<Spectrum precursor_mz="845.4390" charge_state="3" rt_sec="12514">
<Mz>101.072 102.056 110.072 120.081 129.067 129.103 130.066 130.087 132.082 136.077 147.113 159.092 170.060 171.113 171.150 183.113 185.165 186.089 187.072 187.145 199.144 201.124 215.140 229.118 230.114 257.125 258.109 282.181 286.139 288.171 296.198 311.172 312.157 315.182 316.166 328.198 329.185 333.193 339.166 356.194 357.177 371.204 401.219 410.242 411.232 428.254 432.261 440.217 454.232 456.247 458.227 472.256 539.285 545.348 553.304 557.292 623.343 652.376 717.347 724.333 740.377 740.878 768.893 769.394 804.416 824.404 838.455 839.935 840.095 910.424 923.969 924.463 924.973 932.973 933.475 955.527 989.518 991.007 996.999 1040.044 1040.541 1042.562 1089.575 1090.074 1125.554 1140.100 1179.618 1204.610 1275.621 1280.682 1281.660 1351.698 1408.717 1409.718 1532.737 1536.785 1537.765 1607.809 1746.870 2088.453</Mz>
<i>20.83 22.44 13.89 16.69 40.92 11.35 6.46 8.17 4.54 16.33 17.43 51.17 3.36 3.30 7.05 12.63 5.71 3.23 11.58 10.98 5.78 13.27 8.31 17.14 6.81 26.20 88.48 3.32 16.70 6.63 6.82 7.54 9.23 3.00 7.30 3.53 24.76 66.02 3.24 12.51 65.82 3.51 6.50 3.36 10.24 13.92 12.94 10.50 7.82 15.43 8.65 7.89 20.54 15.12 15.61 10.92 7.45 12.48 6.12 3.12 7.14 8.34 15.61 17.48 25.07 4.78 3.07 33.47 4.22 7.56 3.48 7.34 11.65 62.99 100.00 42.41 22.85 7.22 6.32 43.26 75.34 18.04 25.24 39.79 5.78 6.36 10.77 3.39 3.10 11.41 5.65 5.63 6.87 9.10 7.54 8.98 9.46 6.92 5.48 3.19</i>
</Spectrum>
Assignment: AGQ[+0.9840]VVTIWAAGAGATHSPPTDLVWK, 99%
Modifications: deamidation on Q3; Explained intensity: 82%; Species: Homo sapiens; Observed mass: 2533.295 Da
Peak identities: y18(2+) isotope 933.475 | b3 258.109 | y20(2+) isotope 1040.541 | y2 333.193 | b4 357.177 | y18(2+) 932.973 | Imm-W 159.092 | y20(2+) 1040.044 | y8 955.527 | b2 129.067 | y21(2+) isotope 1090.074 | y17(2+) 839.935 | int AGAG 257.125 | y21(2+) 1089.575 | y16(2+) 804.416 | a4 329.185 | y19(2+) 989.518 | a2 101.072 | b6-H2O 539.285 | y9 1042.562 | y15(2+) isotope 769.394 | y1 147.113 | int Q[+0.9840]V 229.118 | int GQ[+0.9840]V 286.139 | y15(2+) 768.893 | b5 456.247 | y4 545.348 | a5 428.254 | Imm-H 110.072 | int VT 201.124 | y3 432.261 | int VT-H2O 183.113 | b7-H2O 652.376 | y18-NH3(2+) isotope 924.973 | int GQ[+0.9840] 187.072 | y11 1280.682 | y1-H2O 129.103 | int TI-CO 187.145 | b6 557.292 | y10 1179.618 | y13 isotope 1409.718 | y15 1536.785 | y14(2+) isotope 740.878 | int TI 215.140 | y1-NH3 130.087 | int TIWA 472.256 | int PPTDLV 623.343 | y18-NH3(2+) 924.463 | y2-NH3 316.166 | y14(2+) 740.377 | int VV-CO 171.150 | y16 1607.809 | y13 1408.717 | a3 230.114 | int TIW 401.219 | int VV 199.144 | y12 1351.698 | y18-H2O(2+) 923.969 | b4-H2O 339.166 | int GAG 186.089 | b8-H2O 838.455 | y2-H2O 315.182

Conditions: The biological material was derived from Homo sapiens. Recorded for this sample: material: cells; extract: HLA class I bound peptides (immunoprecipitation); fraction: SCX fraction 3. Ion dissociation was performed by HCD.